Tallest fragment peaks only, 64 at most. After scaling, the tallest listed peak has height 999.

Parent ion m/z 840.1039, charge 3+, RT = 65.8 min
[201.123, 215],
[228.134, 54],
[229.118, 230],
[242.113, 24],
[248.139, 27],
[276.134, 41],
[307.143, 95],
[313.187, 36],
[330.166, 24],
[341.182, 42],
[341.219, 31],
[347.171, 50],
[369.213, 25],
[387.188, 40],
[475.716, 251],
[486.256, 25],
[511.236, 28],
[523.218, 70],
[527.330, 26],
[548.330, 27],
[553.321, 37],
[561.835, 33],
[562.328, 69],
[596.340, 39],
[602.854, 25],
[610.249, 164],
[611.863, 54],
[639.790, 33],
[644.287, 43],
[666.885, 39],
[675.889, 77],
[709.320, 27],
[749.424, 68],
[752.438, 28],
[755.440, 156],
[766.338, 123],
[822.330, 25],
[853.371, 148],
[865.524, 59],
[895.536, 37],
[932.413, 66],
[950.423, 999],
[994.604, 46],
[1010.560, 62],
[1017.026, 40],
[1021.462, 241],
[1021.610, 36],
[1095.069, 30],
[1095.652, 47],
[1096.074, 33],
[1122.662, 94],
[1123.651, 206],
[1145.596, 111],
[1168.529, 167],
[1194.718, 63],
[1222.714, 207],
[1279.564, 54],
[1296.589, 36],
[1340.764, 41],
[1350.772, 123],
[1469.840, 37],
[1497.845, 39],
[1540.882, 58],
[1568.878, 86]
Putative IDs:
1. VETGVLRPGTIVQFAPSGVSSEC[Carbamidomethyl]K (confidence 0.99)
Modified residues: carbamidomethylation on C23
Calculated monoisotopic mass: 2517.2897 Da
Precursor mass error: +0.1 ppm
Bond coverage: 17 of 23
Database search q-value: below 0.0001
Species: Entamoeba histolytica
Measured neutral mass: 2517.290 Da
Order not fixed by the main ion series: V1-E2, L6-R7, P8-T10, S21-E22, C23-K24
Marked peaks:
[201.123, 215] = a2,
[228.134, 54] = int(VQ),
[229.118, 230] = b2,
[242.113, 24] = int(PSG),
[248.139, 27] = int(QF-CO),
[276.134, 41] = int(QF),
[307.143, 95] = y2,
[313.187, 36] = unassigned,
[330.166, 24] = b3,
[341.182, 42] = int(PSGV),
[341.219, 31] = int(IVQ),
[347.171, 50] = int(QFA),
[369.213, 25] = int(PGTI),
[387.188, 40] = b4,
[475.716, 251] = y9++,
[486.256, 25] = b5,
[511.236, 28] = y10++,
[523.218, 70] = y4,
[527.330, 26] = unassigned,
[548.330, 27] = unassigned,
[553.321, 37] = b11-H2O++,
[561.835, 33] = unassigned,
[562.328, 69] = b11++,
[596.340, 39] = int(PGTIVQ),
[602.854, 25] = b12-H2O++,
[610.249, 164] = y5,
[611.863, 54] = b12++,
[639.790, 33] = y12-H2O++,
[644.287, 43] = unassigned,
[666.885, 39] = b13-H2O++,
[675.889, 77] = b13++,
[709.320, 27] = y6,
[749.424, 68] = b14++,
[752.438, 28] = unassigned,
[755.440, 156] = b7,
[766.338, 123] = y7,
[822.330, 25] = unassigned,
[853.371, 148] = y8,
[865.524, 59] = unassigned,
[895.536, 37] = unassigned,
[932.413, 66] = y9-H2O,
[950.423, 999] = y9,
[994.604, 46] = unassigned,
[1010.560, 62] = b10,
[1017.026, 40] = y19++,
[1021.462, 241] = y10,
[1021.610, 36] = unassigned,
[1095.069, 30] = y21++,
[1095.652, 47] = a11,
[1096.074, 33] = unassigned,
[1122.662, 94] = unassigned,
[1123.651, 206] = b11,
[1145.596, 111] = y22++,
[1168.529, 167] = y11,
[1194.718, 63] = a12,
[1222.714, 207] = b12,
[1279.564, 54] = y12-NH3,
[1296.589, 36] = y12,
[1340.764, 41] = unassigned,
[1350.772, 123] = b13,
[1469.840, 37] = a14,
[1497.845, 39] = b14,
[1540.882, 58] = a15,
[1568.878, 86] = b15

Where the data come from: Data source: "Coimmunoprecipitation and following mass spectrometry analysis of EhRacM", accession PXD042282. Sampled organism(s): Entamoeba histolytica HM-1:IMSS. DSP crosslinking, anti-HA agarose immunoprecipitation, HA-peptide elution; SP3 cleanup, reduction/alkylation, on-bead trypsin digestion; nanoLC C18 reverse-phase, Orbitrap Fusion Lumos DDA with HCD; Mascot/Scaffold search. Sample conditions: strain: HM-1:IMSS; material: trophozoites; genotype: empty vector (pEhEx-HA mock); treatment: DSP crosslinking; medium: BIS medium; extract: anti-HA co-immunoprecipitation eluate. The peptides come from proteins digested with trypsin. The instrument was Orbitrap Fusion Lumos.